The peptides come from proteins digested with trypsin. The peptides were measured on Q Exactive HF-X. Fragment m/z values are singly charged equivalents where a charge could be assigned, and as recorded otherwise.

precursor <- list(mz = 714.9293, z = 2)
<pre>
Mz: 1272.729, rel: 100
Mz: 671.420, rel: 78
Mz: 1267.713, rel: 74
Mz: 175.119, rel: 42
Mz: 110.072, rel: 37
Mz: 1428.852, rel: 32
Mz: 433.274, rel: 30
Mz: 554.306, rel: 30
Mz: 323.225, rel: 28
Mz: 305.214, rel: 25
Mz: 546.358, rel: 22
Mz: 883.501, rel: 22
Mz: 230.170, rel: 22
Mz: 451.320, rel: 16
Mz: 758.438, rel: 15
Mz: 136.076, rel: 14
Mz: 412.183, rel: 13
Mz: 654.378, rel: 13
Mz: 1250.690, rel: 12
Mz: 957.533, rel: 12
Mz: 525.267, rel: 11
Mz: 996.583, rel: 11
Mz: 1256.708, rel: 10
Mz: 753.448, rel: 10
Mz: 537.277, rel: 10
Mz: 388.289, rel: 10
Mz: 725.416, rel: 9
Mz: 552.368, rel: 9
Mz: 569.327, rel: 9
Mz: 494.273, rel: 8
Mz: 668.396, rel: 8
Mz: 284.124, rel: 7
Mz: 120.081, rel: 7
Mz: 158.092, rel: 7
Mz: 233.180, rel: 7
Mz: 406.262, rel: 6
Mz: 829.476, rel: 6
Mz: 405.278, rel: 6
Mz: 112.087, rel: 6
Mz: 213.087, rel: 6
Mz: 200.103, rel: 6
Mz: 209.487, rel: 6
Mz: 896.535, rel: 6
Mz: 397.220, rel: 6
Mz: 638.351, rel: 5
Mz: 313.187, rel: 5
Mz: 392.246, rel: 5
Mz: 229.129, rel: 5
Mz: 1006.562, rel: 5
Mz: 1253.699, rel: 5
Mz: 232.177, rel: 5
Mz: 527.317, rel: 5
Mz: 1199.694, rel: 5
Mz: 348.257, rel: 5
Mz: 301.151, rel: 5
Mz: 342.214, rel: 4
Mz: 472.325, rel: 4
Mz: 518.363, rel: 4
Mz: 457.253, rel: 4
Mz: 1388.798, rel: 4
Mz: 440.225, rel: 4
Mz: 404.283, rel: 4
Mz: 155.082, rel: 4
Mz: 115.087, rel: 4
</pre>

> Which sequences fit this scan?
[+304.2071]-QLPDAQLLAR
Conf.: very strong
Also possible: -

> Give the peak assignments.
y1 at 175.119; y4 at 472.325; y6 at 671.420; y8 at 883.501; y9 at 996.583; b1 at 433.274; b2 at 546.358; b4 at 758.438; b5 at 829.476; b6 at 957.533; y1-NH3 at 158.092; y2-NH3 at 229.129; y3-NH3 at 342.214; a1 at 405.278; a2 at 518.363; prec at 1428.852; int(PDA) at 284.124; int(AQL) at 313.187; int(PDAQ) at 412.183; int(PDAQL) at 525.267; int(PDAQLL) at 638.351; imm R-NH3 at 112.087; cleaved tag at 305.214

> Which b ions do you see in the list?
b1, b2, b4, b5 and b6.